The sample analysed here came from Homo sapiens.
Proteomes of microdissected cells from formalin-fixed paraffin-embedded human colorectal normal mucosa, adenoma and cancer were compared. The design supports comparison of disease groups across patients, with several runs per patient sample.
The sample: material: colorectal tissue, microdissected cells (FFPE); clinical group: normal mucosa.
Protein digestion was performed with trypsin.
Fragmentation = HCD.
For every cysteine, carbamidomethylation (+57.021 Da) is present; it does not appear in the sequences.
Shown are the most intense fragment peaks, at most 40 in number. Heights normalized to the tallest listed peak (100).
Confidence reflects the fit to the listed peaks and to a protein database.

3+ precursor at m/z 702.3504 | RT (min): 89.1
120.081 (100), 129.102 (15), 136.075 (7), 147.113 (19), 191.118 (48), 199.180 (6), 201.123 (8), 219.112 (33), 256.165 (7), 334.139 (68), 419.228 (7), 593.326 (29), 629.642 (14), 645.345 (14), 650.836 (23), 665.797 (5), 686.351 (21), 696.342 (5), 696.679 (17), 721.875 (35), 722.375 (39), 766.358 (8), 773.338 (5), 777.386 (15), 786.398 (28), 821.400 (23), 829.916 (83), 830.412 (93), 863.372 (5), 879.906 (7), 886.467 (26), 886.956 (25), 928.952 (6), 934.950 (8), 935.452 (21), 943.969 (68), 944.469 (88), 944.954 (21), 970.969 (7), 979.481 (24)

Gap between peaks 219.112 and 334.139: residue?
Between the peaks lies a gap of 115.027, matching aspartate (D), for which the residue mass is 115.027.

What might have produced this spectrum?
- FADLSEAAN(deam)RNNDALRQAK, 0.85
- FADLSEAANRN(deam)NDALRQAK, 0.05

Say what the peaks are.
120.081 imm F | 129.102 y1-H2O+ | 147.113 y1+ | 191.118 a2+ | 201.123 y2-NH3+ | 219.112 b2+ | 334.139 b3+ | 593.326 y10++ | 650.836 y11++ | 686.351 y12++ | 696.342 parent-H2O+++ | 696.679 parent-NH3+++ | 721.875 y13++ | 722.375 y13++ iso1 | 777.386 y14-H2O++ | 786.398 y14++ | 821.400 y15-NH3++ | 829.916 y15++ | 830.412 y15++ iso1 | 886.467 y16++ | 934.950 y17-H2O++ | 935.452 b17-H2O++ | 943.969 y17++ | 944.469 y17++ iso1 | 970.969 b18-H2O++ | 979.481 y18++

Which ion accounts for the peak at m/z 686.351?
m/z 686.351 is identified as y12++, representing the last 12 residues (ANRNNDALRQAK), charge 2+.